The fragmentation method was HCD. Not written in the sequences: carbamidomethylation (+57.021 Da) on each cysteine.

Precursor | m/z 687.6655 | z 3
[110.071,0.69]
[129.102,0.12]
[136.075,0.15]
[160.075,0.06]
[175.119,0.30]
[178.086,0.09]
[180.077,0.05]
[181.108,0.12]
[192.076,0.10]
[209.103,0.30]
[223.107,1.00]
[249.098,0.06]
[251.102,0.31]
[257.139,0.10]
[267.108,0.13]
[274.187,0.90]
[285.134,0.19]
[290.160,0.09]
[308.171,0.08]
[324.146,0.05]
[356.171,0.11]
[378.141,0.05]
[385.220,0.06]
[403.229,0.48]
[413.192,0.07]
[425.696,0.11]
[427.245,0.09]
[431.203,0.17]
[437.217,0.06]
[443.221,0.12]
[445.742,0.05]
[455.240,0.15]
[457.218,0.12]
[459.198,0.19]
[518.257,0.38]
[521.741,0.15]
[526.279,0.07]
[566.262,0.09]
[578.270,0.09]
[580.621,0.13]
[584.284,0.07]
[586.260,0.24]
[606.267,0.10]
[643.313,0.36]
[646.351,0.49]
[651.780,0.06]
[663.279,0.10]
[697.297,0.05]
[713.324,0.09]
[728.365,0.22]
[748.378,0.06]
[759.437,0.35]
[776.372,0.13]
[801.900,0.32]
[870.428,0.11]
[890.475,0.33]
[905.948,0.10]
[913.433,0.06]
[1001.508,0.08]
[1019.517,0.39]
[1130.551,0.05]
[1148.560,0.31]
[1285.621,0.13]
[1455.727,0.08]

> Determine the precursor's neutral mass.
Mass (neutral) 2059.975 Da, computed as (m/z − 1.00728) × 3.

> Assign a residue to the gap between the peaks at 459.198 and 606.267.
The gap comes to 147.069. The residue that fits is phenylalanine (F), residue mass 147.068.

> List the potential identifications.
SYAHFGIHEEMLKDEVR
Confidence: 99%

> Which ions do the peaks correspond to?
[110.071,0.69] immonium H
[129.102,0.12] none
[136.075,0.15] immonium Y
[160.075,0.06] none
[175.119,0.30] y1
[178.086,0.09] none
[180.077,0.05] none
[181.108,0.12] internal AH-CO
[192.076,0.10] none
[209.103,0.30] internal AH
[223.107,1.00] a2
[249.098,0.06] internal HE-H2O
[251.102,0.31] b2
[257.139,0.10] internal HF-CO
[267.108,0.13] internal HE
[274.187,0.90] y2
[285.134,0.19] internal HF
[290.160,0.09] none
[308.171,0.08] internal GIH
[324.146,0.05] none
[356.171,0.11] internal AHF
[378.141,0.05] none
[385.220,0.06] y3-H2O
[403.229,0.48] y3
[413.192,0.07] internal AHFG
[425.696,0.11] none
[427.245,0.09] none
[431.203,0.17] a4
[437.217,0.06] internal GIHE
[443.221,0.12] none
[445.742,0.05] y7^2+
[455.240,0.15] internal HFGI
[457.218,0.12] b8^2+
[459.198,0.19] b4
[518.257,0.38] y4
[521.741,0.15] b9^2+
[526.279,0.07] none
[566.262,0.09] none
[578.270,0.09] a5
[580.621,0.13] y14^3+
[584.284,0.07] none
[586.260,0.24] b10^2+
[606.267,0.10] b5
[643.313,0.36] y10^2+
[646.351,0.49] y5
[651.780,0.06] b11^2+
[663.279,0.10] none
[697.297,0.05] none
[713.324,0.09] none
[728.365,0.22] y12^2+
[748.378,0.06] a7
[759.437,0.35] y6
[776.372,0.13] b7
[801.900,0.32] y13^2+
[870.428,0.11] y14^2+
[890.475,0.33] y7
[905.948,0.10] y15^2+
[913.433,0.06] b8
[1001.508,0.08] y8-H2O
[1019.517,0.39] y8
[1130.551,0.05] y9-H2O
[1148.560,0.31] y9
[1285.621,0.13] y10
[1455.727,0.08] y12